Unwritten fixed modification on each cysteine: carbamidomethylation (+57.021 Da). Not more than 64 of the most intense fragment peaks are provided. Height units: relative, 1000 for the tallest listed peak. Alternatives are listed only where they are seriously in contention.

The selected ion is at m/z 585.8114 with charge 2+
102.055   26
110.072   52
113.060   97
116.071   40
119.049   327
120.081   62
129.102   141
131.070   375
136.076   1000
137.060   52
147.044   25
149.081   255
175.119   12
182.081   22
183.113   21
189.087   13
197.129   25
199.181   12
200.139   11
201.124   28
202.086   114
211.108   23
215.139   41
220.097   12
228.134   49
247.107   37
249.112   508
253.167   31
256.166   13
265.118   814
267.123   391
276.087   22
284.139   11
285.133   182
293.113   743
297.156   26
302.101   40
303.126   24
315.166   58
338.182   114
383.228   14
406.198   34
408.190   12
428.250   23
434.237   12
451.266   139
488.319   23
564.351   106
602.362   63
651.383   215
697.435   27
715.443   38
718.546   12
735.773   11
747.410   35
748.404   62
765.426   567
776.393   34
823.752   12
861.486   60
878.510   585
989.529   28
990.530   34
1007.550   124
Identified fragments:
| m/z | ion |
|---|---|
| 182.081 | y1 +Y |
| 338.182 | y2 +R |
| 451.266 | y3 +I |
| 564.351 | y4 +L |
| 651.383 | y5 +S |
| 765.426 | y6 +N |
| 878.510 | y7 +I |
| 1007.550 | y8 +E |
| 293.113 | b2 +YE |
| 406.198 | b3 +I |
| 434.237 | y3-NH3 |
| 747.410 | y6-H2O |
| 748.404 | y6-NH3 |
| 861.486 | y7-NH3 |
| 990.530 | y8-NH3 |
| 265.118 | a2 |
| 183.113 | int SL-H2O |
| 200.139 | int IN-CO |
| 201.124 | int SL |
| 228.134 | int IN |
| 297.156 | int INS-H2O |
| 315.166 | int INS |
| 428.250 | int INSL |
| 102.055 | imm. E |
| 136.076 | imm. Y |
ID: YEINSLIRY
Est. probability: 99%
Mods: none | Formula: C54H83N13O16 | Precursor error: +0.1 ppm | Backbone bonds with an ion: 8 of 8 | From protein: Versican core protein (VCAN, P13611) | Organism: Homo sapiens | Precursor neutral mass: 1169.608 Da | Order not shown by the fragments: none

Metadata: Sample source (organism): Homo sapiens. HLA class I peptidomes were profiled by immunoprecipitation and LC-MS/MS across several cancer cell lines and primary fibroblasts to examine how protein abundance and turnover shape antigen presentation. Peptides from multiple allelic binding specificities were identified, and binding motifs were determined. Conditions of this sample: strain: HCT116; material: cells; extract: HLA class I bound peptides (immunoprecipitation); method: Q Exactive. How were the ions fragmented? By HCD.